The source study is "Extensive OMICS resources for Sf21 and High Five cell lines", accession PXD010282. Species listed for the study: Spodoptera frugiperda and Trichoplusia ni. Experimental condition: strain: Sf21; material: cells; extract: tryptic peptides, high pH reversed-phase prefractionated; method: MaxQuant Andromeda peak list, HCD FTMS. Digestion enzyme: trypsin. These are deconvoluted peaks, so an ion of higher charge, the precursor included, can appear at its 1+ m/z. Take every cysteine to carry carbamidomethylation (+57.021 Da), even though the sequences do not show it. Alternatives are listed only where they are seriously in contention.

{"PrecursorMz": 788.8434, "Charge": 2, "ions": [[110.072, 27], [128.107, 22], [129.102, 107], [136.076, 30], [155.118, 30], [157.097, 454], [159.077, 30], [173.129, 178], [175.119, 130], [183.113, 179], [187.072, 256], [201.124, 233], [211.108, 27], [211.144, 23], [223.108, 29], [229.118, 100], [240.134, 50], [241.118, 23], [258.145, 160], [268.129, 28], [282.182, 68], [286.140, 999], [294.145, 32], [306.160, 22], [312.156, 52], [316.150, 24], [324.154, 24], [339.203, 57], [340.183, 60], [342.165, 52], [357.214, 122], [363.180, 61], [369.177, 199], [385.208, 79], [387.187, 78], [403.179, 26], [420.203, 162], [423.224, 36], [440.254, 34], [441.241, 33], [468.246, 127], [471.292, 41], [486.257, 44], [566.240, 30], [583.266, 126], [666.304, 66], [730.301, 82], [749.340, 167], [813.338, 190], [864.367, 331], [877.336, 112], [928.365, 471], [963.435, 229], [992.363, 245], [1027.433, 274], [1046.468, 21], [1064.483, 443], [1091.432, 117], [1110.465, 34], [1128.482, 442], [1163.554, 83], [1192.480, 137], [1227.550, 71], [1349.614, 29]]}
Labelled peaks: 175.12 (y1 +R), 306.16 (y2 +M), 363.18 (y3 +G), 420.20 (y4 +G), 583.27 (y5 +Y), 730.30 (y6 +M[Oxidation]), 877.34 (y7 +M[Oxidation]), 992.36 (y8 +D), 1091.43 (y9 +V), 1192.48 (y10 +T), 157.10 (b2 +VG), 286.14 (b3 +E), 385.21 (b4 +V), 486.26 (b5 +T), 403.18 (y4-NH3), 566.24 (y5-NH3), 666.30 (y6-CH4SO), 813.34 (y7-CH4SO), 928.37 (y8-CH4SO), 1027.43 (y9-CH4SO), 1128.48 (y10-CH4SO), 1227.55 (y11-CH4SO), 268.13 (b3-H2O), 468.25 (b5-H2O), 129.10 (a2), 258.15 (a3), 357.21 (a4), 316.15 (internal-TVD), 387.19 (internal-GEVT), 136.08 (imm. Y)
Plausible peptides:
* VGEVTVDM[Oxidation]M[Oxidation]YGGMR	high
Mods: oxidation on M8 and oxidation on M9
Error: -0.6 ppm
Matched intensity: 61%
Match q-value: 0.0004